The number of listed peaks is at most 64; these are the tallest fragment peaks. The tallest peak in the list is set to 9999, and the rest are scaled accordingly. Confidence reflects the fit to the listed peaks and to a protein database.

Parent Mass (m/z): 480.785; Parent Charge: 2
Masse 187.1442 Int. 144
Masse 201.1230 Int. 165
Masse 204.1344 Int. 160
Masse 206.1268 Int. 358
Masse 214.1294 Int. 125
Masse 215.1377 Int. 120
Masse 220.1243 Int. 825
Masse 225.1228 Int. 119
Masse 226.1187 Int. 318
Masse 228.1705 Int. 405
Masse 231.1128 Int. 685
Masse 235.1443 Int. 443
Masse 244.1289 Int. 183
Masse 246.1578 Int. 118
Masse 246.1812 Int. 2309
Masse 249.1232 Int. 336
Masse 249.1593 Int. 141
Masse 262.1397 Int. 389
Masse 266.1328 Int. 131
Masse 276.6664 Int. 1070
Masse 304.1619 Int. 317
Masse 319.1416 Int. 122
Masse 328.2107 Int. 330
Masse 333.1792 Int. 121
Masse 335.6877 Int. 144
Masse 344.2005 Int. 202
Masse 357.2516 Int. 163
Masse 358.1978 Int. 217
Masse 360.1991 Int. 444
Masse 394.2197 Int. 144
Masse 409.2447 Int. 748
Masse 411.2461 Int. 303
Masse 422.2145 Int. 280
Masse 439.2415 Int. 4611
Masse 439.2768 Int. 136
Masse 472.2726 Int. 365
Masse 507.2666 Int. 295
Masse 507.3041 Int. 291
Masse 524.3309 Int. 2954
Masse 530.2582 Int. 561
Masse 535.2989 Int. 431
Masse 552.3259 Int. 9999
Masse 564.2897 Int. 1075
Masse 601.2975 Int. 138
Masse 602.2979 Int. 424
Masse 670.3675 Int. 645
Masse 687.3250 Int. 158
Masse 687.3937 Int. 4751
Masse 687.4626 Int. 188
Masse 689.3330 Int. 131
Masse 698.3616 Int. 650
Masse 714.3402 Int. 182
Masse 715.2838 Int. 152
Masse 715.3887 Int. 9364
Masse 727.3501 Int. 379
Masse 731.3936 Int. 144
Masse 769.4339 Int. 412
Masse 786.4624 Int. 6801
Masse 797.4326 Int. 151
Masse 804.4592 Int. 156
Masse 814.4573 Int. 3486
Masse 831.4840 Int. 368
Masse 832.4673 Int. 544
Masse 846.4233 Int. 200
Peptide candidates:
#1 RGPQLYVK, 99%
Formula: C44H73N13O11
Calculated mass: 959.5553 Da
Share of listed intensity explained: 81%
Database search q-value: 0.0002
Assigned peaks: 214.1294 [b2]; 220.1243 [b4++]; 226.1187 [internal PQ]; 228.1705 [y2-H2O]; 246.1812 [y2]; 276.6664 [b5++]; 358.1978 [b6++]; 394.2197 [y7-NH3++]; 409.2447 [y3]; 411.2461 [a4]; 422.2145 [b4-NH3]; 439.2415 [b4]; 472.2726 [p-NH3++]; 524.3309 [a5]; 535.2989 [b5-NH3]; 552.3259 [b5]; 687.3937 [a6]; 698.3616 [b6-NH3]; 715.3887 [b6]; 786.4624 [a7]; 797.4326 [b7-NH3]; 804.4592 [y7]; 814.4573 [b7]

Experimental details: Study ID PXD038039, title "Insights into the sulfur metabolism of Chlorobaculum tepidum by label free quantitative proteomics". Species of origin: Chlorobaculum tepidum TLS. Experimental condition: material: extracellular sulfur globules; time: 20 hours post incubation. For digestion, trypsin was used. Spectra were acquired by HCD fragmentation.